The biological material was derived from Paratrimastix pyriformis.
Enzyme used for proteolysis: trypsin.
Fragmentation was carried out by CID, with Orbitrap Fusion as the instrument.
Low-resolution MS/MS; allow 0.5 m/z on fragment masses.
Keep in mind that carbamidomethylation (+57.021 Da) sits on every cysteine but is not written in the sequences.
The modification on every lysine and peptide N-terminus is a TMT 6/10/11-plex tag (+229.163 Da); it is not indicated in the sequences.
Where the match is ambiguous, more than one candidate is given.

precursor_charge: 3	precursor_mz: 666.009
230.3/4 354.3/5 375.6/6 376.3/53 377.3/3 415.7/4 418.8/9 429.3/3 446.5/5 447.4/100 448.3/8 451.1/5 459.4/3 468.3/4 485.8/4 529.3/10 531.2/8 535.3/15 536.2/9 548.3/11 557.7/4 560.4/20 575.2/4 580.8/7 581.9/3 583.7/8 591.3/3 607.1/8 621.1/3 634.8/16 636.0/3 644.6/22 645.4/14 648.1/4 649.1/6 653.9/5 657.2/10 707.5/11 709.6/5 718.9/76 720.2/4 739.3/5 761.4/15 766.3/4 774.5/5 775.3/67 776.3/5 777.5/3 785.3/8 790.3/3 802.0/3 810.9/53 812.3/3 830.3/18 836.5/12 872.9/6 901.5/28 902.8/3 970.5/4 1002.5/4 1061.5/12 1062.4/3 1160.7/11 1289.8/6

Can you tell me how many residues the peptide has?
Peptide length = 14 residues.

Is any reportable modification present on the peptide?
Yes, this peptide carries oxidation on M11.

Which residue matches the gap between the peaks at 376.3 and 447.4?
A gap of 71.1 fits alanine (A), residue mass 71.0.

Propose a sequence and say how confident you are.
AEEDGVACVEM[Oxidation]IAK, 99%

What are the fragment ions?
447.4 is y2, 718.9 is b11^2, 775.3 is b12^2, 376.3 is y1, 810.9 is b13^2, 901.5 is b7, 560.4 is y3, 830.3 is b6, 1061.5 is b8, 836.5 is y5, 707.5 is y4, 548.3 is y7^2, 1160.7 is b9, 418.8 is y5^2, 583.7 is y8^2, 448.3 is y2 isotope, 580.8 is b9^2, 1289.8 is b10, 354.3 is y4^2, 468.3 is y6^2, 429.3 is y2-H2O, 812.3 is b6-H2O, 377.3 is y1 isotope, 802.0 is b13-H2O^2, 1062.4 is b8 isotope

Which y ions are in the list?
y1, y2, y3, y4, y5, y6, y7 and y8.

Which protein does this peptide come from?
Glycine cleavage system protein L (PAPYR_5544, A0ABQ8UH81), residues 349 to 362; it is shared, with other genes numbering 1.

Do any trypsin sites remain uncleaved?
No.